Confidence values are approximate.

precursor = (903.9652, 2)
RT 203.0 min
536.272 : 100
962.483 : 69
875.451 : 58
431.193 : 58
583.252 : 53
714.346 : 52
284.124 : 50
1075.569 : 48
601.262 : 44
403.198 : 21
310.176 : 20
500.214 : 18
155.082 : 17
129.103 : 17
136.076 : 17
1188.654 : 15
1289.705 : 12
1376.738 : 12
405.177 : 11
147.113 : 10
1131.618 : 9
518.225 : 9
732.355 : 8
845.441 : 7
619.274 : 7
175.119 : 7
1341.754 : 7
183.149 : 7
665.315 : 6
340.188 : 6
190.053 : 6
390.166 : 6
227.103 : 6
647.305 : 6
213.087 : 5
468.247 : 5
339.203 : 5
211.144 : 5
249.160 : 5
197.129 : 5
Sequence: (+26)-AGEFSTLLSPLEPEYK [probable]
Modifications: an acetaldehyde adduct on the N-terminus | Monoisotopic mass: 1805.9087 Da | Error: +3.9 ppm | Intensity explained: 86% | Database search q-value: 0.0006 | Protein match: Exportin-2 (Cse1, Q9XZU1) | Location: 945-960 | Taxon: Drosophila melanogaster | Neutral mass: 1805.916 Da | Stretches of unproven order: A1-G2, P10-L11, P13-E14
Peak annotations: 129.103 [y1-H2O]; 136.076 [Imm-Y]; 147.113 [y1]; 155.082 [b2]; 183.149 [internal-PL-CO]; 211.144 [internal-PL]; 227.103 [internal-EP]; 284.124 [b3]; 310.176 [y2]; 340.188 [internal-PLE]; 390.166 [internal-PEY]; 403.198 [a4]; 431.193 [b4]; 500.214 [b5-H2O]; 518.225 [b5]; 536.272 [y4]; 601.262 [b6-H2O]; 619.274 [b6]; 647.305 [y5-H2O]; 665.315 [y5]; 714.346 [b7-H2O]; 732.355 [b7]; 845.441 [b8]; 875.451 [y7]; 962.483 [y8]; 1075.569 [y9]; 1188.654 [y10]; 1289.705 [y11]; 1376.738 [y12]

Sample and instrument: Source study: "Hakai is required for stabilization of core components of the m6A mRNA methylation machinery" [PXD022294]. The sample was prepared from Drosophila melanogaster. Experimental condition: strain: S2R+; material: cells; genotype: control knockdown (lacZ dsRNA). Protein cleavage by trypsin. The measurements used Q Exactive Plus as the mass spectrometer and HCD for fragmentation.